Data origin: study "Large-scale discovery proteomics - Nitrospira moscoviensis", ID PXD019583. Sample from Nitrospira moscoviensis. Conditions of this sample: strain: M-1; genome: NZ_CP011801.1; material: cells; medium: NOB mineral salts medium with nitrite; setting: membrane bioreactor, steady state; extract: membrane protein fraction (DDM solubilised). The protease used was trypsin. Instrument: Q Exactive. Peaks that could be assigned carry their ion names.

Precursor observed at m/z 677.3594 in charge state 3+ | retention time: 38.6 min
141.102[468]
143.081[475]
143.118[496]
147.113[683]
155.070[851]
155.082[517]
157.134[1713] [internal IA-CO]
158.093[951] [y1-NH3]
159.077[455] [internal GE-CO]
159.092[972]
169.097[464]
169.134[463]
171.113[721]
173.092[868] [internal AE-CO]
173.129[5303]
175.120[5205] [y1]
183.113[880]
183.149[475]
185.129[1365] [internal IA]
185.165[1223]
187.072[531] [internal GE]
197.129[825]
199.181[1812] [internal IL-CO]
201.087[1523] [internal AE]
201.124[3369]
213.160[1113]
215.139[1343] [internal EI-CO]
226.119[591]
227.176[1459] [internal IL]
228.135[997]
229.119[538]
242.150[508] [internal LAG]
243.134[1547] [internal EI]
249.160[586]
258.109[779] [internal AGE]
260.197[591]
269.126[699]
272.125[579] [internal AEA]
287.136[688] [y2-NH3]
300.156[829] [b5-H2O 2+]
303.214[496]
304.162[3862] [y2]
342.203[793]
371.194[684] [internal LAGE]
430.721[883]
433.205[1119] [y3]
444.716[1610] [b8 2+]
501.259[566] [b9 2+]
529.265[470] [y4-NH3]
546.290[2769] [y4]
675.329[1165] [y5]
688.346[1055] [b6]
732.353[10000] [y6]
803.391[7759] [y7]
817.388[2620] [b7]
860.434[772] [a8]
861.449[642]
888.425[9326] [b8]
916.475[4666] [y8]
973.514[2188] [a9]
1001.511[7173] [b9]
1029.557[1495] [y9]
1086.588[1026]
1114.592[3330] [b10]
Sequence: SMREIAEAILLAGEIEER (prob. 99%)
PTMs: none | Precursor error: +2.5 ppm | Explained intensity: 76% | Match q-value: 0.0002 | Protein match: ANTAR domain-containing protein (NITMOv2_1249, A0A0K2GAP7) | Location: 397-414 | Measured neutral mass: 2029.056 Da